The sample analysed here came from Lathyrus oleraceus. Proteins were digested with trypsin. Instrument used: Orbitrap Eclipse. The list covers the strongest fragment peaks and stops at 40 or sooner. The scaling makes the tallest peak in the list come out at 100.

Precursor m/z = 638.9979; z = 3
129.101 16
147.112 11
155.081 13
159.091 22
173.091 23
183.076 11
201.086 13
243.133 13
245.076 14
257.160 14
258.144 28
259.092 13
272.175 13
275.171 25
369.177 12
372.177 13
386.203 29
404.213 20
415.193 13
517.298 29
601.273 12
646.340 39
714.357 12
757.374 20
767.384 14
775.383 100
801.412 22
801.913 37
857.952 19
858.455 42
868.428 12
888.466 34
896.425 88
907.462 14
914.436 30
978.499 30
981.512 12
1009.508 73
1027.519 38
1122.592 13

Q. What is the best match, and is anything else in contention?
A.
1) EALWREELIEEIEQK (prob. 0.99)

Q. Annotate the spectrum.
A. 775.38 = y6; 896.43 = b7-H2O; 1009.51 = b8-H2O; 646.34 = y5; 1027.52 = b8; 801.91 = y12++ isotope; 888.47 = y7; 914.44 = b7; 517.30 = y4; 386.20 = y3-H2O; 258.14 = y2-NH3; 275.17 = y2; 173.09 = a2; 801.41 = y12++; 159.09 = immonium W; 757.37 = y6-H2O; 404.21 = y3; 857.95 = y13++; 129.10 = y1-H2O; 257.16 = y2-H2O; 767.38 = b6-H2O; 243.13 = EL internal; 1122.59 = b9-H2O; 201.09 = b2; 415.19 = REE internal; 259.09 = EE internal; 372.18 = EEL internal; 601.27 = WREE internal; 183.08 = b2-H2O; 147.11 = y1

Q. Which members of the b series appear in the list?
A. b2, b7 and b8.